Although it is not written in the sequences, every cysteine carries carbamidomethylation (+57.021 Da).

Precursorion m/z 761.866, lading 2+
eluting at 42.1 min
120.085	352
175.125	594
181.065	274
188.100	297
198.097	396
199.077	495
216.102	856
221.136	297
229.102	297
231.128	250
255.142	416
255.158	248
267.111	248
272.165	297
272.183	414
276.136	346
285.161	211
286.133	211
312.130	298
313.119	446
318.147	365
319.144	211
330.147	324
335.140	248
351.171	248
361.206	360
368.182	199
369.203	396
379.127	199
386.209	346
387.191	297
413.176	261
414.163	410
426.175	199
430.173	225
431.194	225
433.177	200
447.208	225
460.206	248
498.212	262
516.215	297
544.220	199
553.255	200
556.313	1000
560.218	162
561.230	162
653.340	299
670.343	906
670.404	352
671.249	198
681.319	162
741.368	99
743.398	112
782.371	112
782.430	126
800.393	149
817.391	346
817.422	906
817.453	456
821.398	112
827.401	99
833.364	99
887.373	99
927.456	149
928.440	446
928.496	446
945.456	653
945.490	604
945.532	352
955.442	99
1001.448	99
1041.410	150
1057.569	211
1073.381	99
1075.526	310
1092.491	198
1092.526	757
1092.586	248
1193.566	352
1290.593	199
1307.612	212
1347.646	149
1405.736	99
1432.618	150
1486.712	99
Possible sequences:
1. TNNTFQFNGINPR (secure, 99%)
Modifications: none
Molecular formula: C66H99N21O21
Backbone bonds with an ion: 10 of 12
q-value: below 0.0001
Observed mass: 1521.717 Da
Fragment annotation: {"y1": 175.125, "a2": 188.100, "b2-NH3": 199.077, "b2": 216.102, "y2-NH3": 255.142, "y2": 272.165, "internal-FQ": 276.136, "b3-H2O": 312.130, "b3-NH3": 313.119, "b3": 330.147, "y3-NH3": 369.203, "y3": 386.209, "b4-H2O": 413.176, "b4-NH3": 414.163, "b4": 431.194, "y5": 556.313, "b5-H2O": 560.218, "b5-NH3": 561.230, "y6-NH3": 653.340, "y6": 670.343, "y7-NH3": 800.393, "y7": 817.422, "y8-NH3": 928.440, "y8": 945.490, "y9-NH3": 1075.526, "y9": 1092.586, "y10": 1193.566, "y11-NH3": 1290.593, "y11": 1307.612}

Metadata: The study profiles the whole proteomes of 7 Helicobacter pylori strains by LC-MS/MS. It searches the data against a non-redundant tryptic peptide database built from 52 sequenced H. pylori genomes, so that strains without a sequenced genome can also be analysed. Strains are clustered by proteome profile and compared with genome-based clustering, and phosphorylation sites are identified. Sample conditions: organism: Helicobacter pylori. The peptides result from digestion with trypsin.